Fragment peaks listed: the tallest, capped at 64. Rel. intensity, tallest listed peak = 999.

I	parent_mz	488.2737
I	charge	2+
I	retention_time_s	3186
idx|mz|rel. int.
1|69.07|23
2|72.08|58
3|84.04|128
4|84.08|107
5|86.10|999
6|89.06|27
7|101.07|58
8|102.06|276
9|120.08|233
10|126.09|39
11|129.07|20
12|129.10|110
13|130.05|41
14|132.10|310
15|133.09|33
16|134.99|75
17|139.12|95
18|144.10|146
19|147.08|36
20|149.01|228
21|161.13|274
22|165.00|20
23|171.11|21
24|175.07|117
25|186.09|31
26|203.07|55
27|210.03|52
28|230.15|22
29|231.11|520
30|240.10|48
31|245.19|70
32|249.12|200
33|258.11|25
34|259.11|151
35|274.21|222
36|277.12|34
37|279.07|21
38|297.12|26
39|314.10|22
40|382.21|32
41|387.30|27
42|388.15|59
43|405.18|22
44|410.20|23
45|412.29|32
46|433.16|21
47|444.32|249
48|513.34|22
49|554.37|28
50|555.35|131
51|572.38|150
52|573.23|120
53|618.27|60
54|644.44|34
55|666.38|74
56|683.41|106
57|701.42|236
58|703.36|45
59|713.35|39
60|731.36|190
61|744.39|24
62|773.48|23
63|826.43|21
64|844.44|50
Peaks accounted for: 86.10 (immonium L/I), 132.10 (y(1)), 102.06 (immonium E), 731.36 (b(7)), 84.04 (immonium E-H2O), 175.07 (a(2)), 84.08 (immonium K-NH3), 245.19 (y(2)), 618.27 (b(6)), 203.07 (b(2)), 844.44 (b(8)), 703.36 (a(7)), 713.35 (b(7)-H2O), 644.44 (y(6)), 412.29 (internal-KGII), 773.48 (y(7)), 314.10 (b(3)-H2O), 826.43 (b(8)-H2O), 433.16 (b(4))
Best match: DSETKGIIL (confidence 99%)
Chemical formula: C42H74N10O16; Monoisotopic mass: 974.5284 Da; Share of listed intensity explained: 38%; Bonds covered: 6 of 8; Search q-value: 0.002; Organism: Tenebrio molitor; Measured neutral mass: 974.533 Da

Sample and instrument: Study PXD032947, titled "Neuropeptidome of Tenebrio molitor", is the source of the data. Sample: Tenebrio molitor. These peptides were analyzed without prior protease digestion. Data acquired on Q Exactive.